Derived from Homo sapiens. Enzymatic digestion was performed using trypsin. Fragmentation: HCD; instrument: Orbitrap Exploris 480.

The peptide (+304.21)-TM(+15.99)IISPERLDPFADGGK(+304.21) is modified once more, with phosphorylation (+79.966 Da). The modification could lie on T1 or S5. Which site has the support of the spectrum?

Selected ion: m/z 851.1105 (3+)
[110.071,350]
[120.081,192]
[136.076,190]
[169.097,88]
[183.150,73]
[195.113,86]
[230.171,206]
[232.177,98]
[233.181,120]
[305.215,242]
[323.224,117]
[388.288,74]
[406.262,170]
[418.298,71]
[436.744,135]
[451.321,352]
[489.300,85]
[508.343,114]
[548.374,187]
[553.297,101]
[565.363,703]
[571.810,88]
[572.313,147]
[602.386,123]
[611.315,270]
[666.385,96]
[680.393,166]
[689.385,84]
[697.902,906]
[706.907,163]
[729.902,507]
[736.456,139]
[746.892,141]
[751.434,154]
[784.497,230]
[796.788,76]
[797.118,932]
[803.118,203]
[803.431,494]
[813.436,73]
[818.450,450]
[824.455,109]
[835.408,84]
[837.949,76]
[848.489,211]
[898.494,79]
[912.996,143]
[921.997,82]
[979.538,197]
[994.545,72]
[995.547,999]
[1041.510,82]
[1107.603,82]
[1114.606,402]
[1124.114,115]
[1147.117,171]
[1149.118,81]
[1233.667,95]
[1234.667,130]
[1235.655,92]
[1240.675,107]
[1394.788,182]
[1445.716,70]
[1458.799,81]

The modification is placed on S5, which gives (+304.21)-TM(+15.99)IIS(+79.97)PERLDPFADGGK(+304.21). When tested against b1 at 406.262, b2 at 553.297 and b3 at 666.385, the placement at S5 holds and the placement at T1 does not.

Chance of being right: 99%
Ion assignments: {"y1": 451.321, "y2": 508.343, "y3": 565.363, "y4": 680.393, "y5": 751.434, "y6": 898.494, "y7": 995.547, "y12++": 803.431, "b1": 406.262, "b2": 553.297, "b3": 666.385, "y13-H3PO4++": 837.949, "b2-CH4SO": 489.300, "b3-CH4SO": 602.386, "b5-H3PO4": 848.489, "b10-H3PO4": 1458.799, "b10-H3PO4++": 729.902, "parent-H3PO4+++": 818.450, "internal PERLD": 611.315, "immonium F": 120.081, "whole tag": 305.215}